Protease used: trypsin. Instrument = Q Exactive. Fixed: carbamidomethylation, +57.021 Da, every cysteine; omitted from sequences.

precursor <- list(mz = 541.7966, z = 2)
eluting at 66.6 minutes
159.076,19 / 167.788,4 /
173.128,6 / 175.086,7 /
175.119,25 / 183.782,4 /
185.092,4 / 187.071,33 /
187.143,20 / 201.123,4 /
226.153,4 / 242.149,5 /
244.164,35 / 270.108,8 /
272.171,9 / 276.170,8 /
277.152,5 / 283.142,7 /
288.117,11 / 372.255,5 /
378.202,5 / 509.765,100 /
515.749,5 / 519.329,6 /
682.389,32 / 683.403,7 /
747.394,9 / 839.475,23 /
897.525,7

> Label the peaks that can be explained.
159.076 → a2
187.071 → b2
226.153 → y2-H2O
244.164 → y2
270.108 → b3-H2O
288.117 → b3
372.255 → y3
378.202 → internal-TLY
519.329 → y4
682.389 → y5

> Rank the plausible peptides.
GETLYFKPK
Reliability: very strong, 99%
Also possible: none found

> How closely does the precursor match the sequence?
With a calculated m/z of 541.7977, the error comes to -2.0 ppm.

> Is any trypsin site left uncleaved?
Zero.